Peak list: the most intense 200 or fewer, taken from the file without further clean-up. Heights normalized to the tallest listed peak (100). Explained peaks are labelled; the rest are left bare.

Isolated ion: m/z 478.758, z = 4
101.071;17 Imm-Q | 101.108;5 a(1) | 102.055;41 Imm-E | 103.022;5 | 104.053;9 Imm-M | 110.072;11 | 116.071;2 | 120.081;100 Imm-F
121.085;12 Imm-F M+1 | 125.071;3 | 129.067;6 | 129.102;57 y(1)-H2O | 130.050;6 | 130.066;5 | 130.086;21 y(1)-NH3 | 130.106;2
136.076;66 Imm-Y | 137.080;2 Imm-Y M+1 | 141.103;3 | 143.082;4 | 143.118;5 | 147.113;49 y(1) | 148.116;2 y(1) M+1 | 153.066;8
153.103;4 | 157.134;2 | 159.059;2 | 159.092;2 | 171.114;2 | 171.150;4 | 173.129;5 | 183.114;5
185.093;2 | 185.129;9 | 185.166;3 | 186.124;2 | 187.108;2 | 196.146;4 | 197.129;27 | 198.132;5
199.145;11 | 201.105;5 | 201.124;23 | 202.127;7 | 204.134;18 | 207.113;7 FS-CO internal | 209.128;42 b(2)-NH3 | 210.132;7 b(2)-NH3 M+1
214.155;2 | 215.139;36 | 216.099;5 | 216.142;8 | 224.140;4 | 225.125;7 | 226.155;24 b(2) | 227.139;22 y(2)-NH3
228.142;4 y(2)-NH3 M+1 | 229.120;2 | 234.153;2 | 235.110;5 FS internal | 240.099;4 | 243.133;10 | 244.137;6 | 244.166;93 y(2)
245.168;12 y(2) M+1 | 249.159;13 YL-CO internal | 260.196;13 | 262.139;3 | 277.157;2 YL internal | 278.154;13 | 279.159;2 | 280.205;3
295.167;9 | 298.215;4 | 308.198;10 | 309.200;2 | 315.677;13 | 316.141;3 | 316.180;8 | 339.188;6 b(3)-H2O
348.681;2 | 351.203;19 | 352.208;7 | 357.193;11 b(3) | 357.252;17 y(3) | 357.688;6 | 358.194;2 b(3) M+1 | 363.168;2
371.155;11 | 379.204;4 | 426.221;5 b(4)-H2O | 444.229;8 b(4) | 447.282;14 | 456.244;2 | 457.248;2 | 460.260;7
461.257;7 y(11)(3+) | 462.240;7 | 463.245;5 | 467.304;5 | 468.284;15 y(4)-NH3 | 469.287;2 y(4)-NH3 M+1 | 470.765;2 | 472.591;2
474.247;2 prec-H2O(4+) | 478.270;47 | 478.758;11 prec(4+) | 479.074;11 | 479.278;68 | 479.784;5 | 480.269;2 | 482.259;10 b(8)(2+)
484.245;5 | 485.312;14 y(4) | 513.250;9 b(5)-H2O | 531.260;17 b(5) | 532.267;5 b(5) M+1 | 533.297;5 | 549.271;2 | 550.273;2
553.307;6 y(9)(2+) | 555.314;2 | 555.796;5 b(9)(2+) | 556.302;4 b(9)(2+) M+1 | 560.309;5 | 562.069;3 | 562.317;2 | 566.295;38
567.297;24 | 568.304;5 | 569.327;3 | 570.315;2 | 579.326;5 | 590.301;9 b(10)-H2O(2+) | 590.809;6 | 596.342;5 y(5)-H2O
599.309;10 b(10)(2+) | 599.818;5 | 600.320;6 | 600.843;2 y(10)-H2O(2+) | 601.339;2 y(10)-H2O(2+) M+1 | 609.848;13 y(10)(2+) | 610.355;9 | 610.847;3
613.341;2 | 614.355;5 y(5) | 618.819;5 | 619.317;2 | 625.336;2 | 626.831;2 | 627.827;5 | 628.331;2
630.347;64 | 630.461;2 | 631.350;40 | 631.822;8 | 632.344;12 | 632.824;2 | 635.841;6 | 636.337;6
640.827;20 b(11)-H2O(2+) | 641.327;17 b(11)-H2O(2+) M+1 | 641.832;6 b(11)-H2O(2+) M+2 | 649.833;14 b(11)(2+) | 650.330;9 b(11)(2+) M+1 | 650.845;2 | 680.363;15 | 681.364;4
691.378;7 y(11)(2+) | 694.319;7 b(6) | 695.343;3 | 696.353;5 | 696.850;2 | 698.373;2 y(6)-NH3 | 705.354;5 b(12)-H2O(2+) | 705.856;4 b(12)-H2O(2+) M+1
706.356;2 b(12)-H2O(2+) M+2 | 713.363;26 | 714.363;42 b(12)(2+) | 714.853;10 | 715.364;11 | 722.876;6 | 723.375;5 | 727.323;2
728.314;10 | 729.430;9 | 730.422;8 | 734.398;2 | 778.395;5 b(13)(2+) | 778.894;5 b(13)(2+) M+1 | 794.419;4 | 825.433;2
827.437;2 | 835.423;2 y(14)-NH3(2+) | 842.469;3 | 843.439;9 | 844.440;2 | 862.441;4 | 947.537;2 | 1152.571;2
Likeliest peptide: KPMSSYLRFSTEQLPK [0.99]
Modifications: none; Formula: C86H138N22O25S; Calculated monoisotopic mass: 1910.9924 Da; Backbone bonds with an ion: 14 of 15; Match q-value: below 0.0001; From protein: Transcription factor A, mitochondrial (Tfam, P40630); Protein positions: 51-66; Taxon: Mus musculus; Observed mass: 1911.003 Da

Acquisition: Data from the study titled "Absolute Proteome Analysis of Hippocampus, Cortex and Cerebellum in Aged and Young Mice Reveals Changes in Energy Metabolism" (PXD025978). Taxon: Mus musculus. The sample: strain: C57BL/10J; extract: SDS lysate, MED FASP LysC and trypsin digest. The protease used was trypsin. Tandem mass spectra were obtained on Q Exactive HF by means of HCD fragmentation.